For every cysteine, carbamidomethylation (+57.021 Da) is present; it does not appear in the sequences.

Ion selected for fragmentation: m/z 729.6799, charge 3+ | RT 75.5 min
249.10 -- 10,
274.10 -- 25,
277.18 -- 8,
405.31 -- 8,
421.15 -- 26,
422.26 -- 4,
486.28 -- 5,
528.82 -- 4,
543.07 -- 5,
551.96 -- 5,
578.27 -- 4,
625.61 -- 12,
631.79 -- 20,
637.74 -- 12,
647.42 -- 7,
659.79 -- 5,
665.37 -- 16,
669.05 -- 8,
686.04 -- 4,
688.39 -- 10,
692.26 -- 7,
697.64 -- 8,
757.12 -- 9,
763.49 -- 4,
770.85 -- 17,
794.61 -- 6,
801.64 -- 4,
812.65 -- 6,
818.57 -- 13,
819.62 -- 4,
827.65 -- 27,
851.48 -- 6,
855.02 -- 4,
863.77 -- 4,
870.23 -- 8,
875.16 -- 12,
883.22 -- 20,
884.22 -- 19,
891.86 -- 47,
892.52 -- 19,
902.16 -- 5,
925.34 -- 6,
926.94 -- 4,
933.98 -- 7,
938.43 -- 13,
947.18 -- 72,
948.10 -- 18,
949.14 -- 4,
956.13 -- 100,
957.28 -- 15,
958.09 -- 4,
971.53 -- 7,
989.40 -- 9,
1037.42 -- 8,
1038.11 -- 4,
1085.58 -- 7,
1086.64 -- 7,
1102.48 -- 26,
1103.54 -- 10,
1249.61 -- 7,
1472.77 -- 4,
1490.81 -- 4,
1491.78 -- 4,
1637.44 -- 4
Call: IYQGTEADSIFSGFLIFPSA with an aluminium ion in place of three protons (+23.958 Da) (unlocalised) - good, 90%
Neutral mass: 2186.018 Da
Fragment annotation: a2 at 249.10, y3 at 274.10, b2 at 277.18, b3 at 405.31, y4 at 421.15, y4 13C at 422.26, b11^2 at 625.61, y6 at 647.42, b12-H2O^2 at 659.79, b13-H2O^2 at 688.39, b6 at 692.26, b14^2 at 770.85, b15-H2O^2 at 818.57, b15^2 at 827.65, y8 at 851.48, b16-H2O^2 at 875.16, y17^2 at 891.86, y9 at 938.43, y18-H2O^2 at 947.18, y18^2 at 956.13, b9 at 989.40, y10 at 1085.58, b10 at 1102.48, b10 13C at 1103.54, b11 at 1249.61

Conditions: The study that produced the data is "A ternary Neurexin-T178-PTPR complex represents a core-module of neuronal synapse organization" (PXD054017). Organisms in this study: Mus musculus and Rattus norvegicus. Recorded for this sample: material: brain membrane fraction; genotype: HA-CBLN1 knock-in; treatment: affinity purification with anti-HA-CBLN1; method: Orbitrap Elite, CID top10. Proteins were subjected to digestion with trypsin. The fragment scans are low resolution (about ±0.5 m/z).